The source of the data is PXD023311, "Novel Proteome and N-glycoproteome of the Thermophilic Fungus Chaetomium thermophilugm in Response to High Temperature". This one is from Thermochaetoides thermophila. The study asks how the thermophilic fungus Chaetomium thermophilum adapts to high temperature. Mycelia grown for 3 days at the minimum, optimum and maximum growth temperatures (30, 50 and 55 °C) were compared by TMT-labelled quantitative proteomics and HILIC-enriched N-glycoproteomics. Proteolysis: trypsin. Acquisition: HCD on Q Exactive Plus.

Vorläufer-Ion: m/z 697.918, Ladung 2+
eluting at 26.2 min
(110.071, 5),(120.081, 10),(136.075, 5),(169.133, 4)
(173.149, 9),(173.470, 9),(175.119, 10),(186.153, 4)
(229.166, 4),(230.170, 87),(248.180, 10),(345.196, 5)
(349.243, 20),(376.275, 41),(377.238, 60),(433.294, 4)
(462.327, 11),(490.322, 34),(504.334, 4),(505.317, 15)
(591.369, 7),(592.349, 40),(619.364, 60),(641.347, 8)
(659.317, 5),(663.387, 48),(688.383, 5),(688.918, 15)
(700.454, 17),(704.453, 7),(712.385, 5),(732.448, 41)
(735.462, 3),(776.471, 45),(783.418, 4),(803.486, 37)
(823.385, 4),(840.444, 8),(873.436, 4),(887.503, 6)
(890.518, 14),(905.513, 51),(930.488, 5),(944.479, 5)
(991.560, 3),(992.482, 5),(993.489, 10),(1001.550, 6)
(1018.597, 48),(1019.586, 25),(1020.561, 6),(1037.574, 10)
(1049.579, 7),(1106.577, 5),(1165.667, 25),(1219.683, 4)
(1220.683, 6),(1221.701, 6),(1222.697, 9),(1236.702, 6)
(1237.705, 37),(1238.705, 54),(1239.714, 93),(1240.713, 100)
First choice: (+229.16)-FIELASEK(+229.16) 99%
Mods: a TMT 6/10/11-plex tag on the N-terminus and a TMT 6/10/11-plex tag on K8; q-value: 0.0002; Stretches of unproven order: none
Fragment matches: 230.170: cleaved tag | 619.364: b3 | 377.238: b1 | 905.513: y6 | 1018.597: y7 | 663.387: y4 | 776.471: y5 | 732.448: b4 | 376.275: y1 | 592.349: y3 | 803.486: b5 | 490.322: b2 | 349.243: a1 | 505.317: y2 | 688.918: precursor-H2O++ | 890.518: b6 | 462.327: a2 | 120.081: imm(F) | 591.369: a3 | 704.453: a4 | 887.503: y6-H2O | 1001.550: b7-H2O